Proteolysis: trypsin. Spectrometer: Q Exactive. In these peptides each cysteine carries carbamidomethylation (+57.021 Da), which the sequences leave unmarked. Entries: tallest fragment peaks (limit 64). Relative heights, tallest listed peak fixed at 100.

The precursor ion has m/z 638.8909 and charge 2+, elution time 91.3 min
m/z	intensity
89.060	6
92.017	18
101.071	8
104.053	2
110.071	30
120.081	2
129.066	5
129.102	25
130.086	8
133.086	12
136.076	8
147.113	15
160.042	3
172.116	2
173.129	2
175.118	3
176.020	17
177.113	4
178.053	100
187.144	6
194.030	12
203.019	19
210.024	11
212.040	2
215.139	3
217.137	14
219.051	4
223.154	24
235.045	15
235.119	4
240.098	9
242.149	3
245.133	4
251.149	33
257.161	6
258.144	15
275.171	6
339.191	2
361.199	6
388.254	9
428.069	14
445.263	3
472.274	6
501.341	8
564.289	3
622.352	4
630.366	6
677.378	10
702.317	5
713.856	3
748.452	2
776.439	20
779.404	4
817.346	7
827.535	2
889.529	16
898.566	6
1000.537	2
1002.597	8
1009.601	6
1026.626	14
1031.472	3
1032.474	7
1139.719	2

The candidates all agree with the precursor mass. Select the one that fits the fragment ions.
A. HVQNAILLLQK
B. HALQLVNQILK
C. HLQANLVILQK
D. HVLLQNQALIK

Choice C (HLQANLVILQK).

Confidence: 99%
Fragment matches:
b2 251.149
imm. H 110.071
y1-H2O 129.102
a2 223.154
b7 776.439
b8 889.529
y2-NH3 258.144
y1 147.113
y9 1026.626
b6 677.378
y3 388.254
imm. Q 101.071
y4 501.341
b9 1002.597
y1-NH3 130.086
y9-NH3 1009.601
y2 275.171
y8 898.566
b3-H2O 361.199
prec-NH3++ 630.366
y2-H2O 257.161
b8++ 445.263
b5 564.289
b6++ 339.191
y10 1139.719
y7 827.535